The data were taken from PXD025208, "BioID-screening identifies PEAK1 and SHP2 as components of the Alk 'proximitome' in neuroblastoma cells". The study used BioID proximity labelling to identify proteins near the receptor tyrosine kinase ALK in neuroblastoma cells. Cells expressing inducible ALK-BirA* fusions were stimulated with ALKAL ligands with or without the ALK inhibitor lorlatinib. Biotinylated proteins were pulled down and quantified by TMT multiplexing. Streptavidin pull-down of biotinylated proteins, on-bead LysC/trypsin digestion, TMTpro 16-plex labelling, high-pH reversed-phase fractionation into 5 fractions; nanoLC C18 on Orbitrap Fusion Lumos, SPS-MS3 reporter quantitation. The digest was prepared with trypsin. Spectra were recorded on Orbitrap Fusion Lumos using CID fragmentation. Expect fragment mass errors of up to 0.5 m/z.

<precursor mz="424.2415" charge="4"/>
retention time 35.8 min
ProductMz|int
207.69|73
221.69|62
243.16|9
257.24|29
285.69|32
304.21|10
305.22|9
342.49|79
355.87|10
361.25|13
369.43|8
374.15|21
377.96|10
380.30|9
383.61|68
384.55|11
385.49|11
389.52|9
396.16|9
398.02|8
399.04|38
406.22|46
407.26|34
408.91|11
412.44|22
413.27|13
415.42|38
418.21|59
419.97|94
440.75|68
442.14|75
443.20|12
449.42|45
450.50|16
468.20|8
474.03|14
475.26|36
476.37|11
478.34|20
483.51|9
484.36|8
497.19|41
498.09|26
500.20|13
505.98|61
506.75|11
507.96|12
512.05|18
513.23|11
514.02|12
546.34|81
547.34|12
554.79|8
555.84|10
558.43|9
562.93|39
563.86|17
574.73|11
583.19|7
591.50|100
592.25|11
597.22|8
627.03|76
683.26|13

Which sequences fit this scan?
(+304.21)-HAGNLTLHANSVR, very strong, 99%

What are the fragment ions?
221.69 [b1(2+)], 257.24 [b2(2+) or y2-17], 285.69 [b3(2+)], 342.49 [y6(2+)], 361.25 [y3], 399.04 [y7(2+)], 419.97 [p-18(4+)], 442.14 [b1], 443.20 [b1 M+1], 449.42 [y8(2+)], 475.26 [y4], 476.37 [y4 M+1], 505.98 [y9(2+)], 546.34 [y5], 547.34 [y5 M+1], 562.93 [y10(2+)], 574.73 [b8(2+)], 591.50 [y11(2+)], 627.03 [y12(2+)], 683.26 [y6]

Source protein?
Cerebellar degeneration-related protein 2-like (CDR2L, Q86X02), residues 334 to 346.

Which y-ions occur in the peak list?
y3, y4, y5, y6, y7, y8, y9, y10, y11 and y12.

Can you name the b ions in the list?
b1, b3 and b8.

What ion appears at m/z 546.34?
Ion: y5. m/z: 546.34. Corresponds to the last 5 residues (ANSVR), charge 1+.